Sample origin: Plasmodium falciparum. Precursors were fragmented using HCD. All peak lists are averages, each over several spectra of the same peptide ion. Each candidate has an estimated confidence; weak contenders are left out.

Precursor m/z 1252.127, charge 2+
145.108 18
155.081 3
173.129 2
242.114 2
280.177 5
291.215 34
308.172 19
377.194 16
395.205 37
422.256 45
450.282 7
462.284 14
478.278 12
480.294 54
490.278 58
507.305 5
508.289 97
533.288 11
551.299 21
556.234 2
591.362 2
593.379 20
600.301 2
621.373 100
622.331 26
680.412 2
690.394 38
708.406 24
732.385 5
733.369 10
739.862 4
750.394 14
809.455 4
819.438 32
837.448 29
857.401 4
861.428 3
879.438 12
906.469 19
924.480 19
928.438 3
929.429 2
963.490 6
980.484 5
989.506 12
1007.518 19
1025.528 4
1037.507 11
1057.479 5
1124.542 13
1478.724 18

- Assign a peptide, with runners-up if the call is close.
  [iTRAQ4plex]-YSILSESTPGSLSGTEQAEMK[iTRAQ4plex]
Estimated probability: 99%

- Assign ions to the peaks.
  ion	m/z
y1	291.215
y2	422.256
y3	551.299
y4	622.331
y5	750.394
y6	879.438
y7	980.484
y8	1037.507
y9	1124.542
y13	1478.724
y13^2	739.862
b1	308.172
b2	395.205
b3	508.289
b4	621.373
b5	708.406
b6	837.448
b7	924.480
b8	1025.528
y3-18	533.288
y5-18	732.385
y5-17	733.369
y6-18	861.428
b2-18	377.194
b3-18	490.278
b5-18	690.394
b6-18	819.438
b7-18	906.469
b8-18	1007.518
a1	280.177
a3	480.294
a4	593.379
a5	680.412
a6	809.455
PG internal	155.081
PGS internal	242.114
intact tag	145.108

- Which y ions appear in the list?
  y1, y2, y3, y4, y5, y6, y7, y8, y9 and y13.

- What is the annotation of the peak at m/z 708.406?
  m/z 708.406: b5, the first 5 residues (YSILS), charge 1+.